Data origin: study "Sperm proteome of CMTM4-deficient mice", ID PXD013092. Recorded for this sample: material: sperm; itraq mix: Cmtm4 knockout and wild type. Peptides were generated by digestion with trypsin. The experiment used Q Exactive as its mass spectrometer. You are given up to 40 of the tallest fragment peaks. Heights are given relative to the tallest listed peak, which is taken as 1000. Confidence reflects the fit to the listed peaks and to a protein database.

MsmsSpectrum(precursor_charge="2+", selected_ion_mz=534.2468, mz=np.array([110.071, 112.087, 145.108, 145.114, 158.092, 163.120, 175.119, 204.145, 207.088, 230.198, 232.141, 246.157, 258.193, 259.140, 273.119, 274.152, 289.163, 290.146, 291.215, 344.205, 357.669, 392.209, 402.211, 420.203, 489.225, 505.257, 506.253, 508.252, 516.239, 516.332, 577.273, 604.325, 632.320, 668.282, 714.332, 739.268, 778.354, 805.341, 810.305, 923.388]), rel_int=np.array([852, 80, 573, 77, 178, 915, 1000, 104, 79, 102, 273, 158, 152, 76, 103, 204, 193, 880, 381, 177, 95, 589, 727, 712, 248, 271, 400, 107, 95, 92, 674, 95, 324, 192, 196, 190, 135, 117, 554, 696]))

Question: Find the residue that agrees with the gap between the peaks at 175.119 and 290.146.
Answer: The separation is 115.027, consistent with aspartate (D) at residue mass 115.027.

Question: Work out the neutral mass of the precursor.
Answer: The calculation (m/z − 1.00728) × 2 returns 1066.479 Da.

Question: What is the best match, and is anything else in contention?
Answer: [iTRAQ4plex]-LASC[Carbamidomethyl]SDDR (confidence 0.99)

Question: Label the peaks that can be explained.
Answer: 175.119 is y1, 290.146 is y2, 145.108 is cleaved tag, 810.305 is y7, 739.268 is y6, 158.092 is y1-NH3, 258.193 is b1, 778.354 is b6, 273.119 is y2-NH3, 230.198 is a1, 112.087 is imm. R-NH3

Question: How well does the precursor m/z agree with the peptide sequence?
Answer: The theoretical m/z is 534.2490, which gives an error of -4.2 ppm.